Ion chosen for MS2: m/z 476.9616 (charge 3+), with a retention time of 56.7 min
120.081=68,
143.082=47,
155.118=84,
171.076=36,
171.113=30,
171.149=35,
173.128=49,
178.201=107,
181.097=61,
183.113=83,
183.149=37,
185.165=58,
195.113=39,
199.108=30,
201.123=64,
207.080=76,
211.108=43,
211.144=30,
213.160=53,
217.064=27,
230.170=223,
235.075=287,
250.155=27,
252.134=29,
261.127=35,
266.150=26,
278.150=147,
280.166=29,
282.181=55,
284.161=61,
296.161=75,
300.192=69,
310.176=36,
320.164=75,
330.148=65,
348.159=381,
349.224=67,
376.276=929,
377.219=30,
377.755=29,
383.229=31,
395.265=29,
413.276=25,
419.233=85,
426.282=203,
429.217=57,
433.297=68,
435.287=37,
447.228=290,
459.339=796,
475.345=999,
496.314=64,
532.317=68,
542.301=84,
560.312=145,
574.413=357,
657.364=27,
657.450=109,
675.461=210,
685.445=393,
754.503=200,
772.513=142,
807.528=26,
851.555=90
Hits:
#1 M[Oxidation]SLVLPPTVVK[TMT6plex] | 0.99
Matched intensity: 76%; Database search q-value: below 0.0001; Precursor neutral mass: 1427.863 Da
Annotated peaks: 376.28: y1, 475.35: y2, 574.41: y3, 675.46: y4, 772.51: y5, 435.29: y6²⁺, 235.08: b2, 348.16: b3, 447.23: b4, 560.31: b5, 657.36: b6, 657.45: y4-H2O, 754.50: y5-H2O, 377.76: y5-H2O²⁺, 851.56: y6-H2O, 426.28: y6-H2O²⁺, 171.08: b2-CH4SO, 217.06: b2-H2O, 284.16: b3-CH4SO, 330.15: b3-H2O, 383.23: b4-CH4SO, 429.22: b4-H2O, 496.31: b5-CH4SO, 542.30: b5-H2O, 207.08: a2, 320.16: a3, 419.23: a4, 532.32: a5, 171.11: int. PT-CO, 173.13: int. SL-CO, 181.10: int. PT-H2O, 183.11: int. SL-H2O, 183.15: int. LP-CO, 185.17: int. LV-CO, 195.11: int. PP, 199.11: int. PT, 201.12: int. SL, 211.14: int. LP, 213.16: int. LV, 278.15: int. PPT-H2O, 282.18: int. SLV-H2O, 296.16: int. PPT, 300.19: int. SLV, 413.28: int. SLVL, 230.17: cleaved tag

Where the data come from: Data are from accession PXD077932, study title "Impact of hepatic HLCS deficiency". The specimen is from Mus musculus. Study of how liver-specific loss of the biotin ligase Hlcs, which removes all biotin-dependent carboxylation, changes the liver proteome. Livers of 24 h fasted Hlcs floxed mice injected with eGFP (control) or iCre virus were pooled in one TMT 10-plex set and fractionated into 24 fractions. Experimental condition: run type: fraction series; material: liver; genotype: Hlcs floxed; time: 24 h fasted; tmt mix: eGFP-injected control and iCre-injected Hlcs liver knockout; fraction: 3. Protein digestion was performed with trypsin. Fragment spectra were generated by HCD and measured on Orbitrap Fusion Lumos.